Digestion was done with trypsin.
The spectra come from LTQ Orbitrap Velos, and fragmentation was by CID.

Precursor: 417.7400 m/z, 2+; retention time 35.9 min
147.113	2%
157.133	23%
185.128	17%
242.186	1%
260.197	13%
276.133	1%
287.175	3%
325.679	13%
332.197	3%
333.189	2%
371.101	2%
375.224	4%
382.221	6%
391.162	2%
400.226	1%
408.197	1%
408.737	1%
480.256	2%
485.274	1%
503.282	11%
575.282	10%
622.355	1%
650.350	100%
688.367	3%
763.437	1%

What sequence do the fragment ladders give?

At charge 2+, a precursor m/z of 417.7400 gives a neutral mass of 833.465 Da.

y ions in order from the C-terminus, measured from water plus a proton (19.018):
y1 147.113: +128.095 = K
y2 260.197: +113.084 = L/I
y3 375.224: +115.027 = D
y4 503.282: +128.058 = Q
y5 650.350: +147.068 = F
y6 763.437: +113.087 = L/I
From the final y ion to the whole peptide (MH+): 71.04 = A

The b-ion series, read from the N-terminus, with a start of 1.007 (one proton):
b2 185.128: +184.121 = perhaps A + L/I (order unknown)
b3 332.197: +147.069 = F
b5 575.282: +243.085 = perhaps D + Q, or E + N, or G + W (order unknown)
b6 688.367: +113.085 = L/I
Step from the last b ion to MH+ less water: 128.10 = K

So the match is ALFQDIK, and its mass works out to 833.465 Da. The mass differences alone cannot distinguish L from I.

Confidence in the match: 99%
Fragment ions:
147.113  y1
157.133  a2
185.128  b2
242.186  y2-18
260.197  y2
276.133  int(FQ)
325.679  y5^2+
332.197  b3
375.224  y3
382.221  y6^2+
391.162  int(FQD)
408.737  precursor-18^2+
485.274  y4-18
503.282  y4
575.282  b5
650.350  y5
688.367  b6
763.437  y6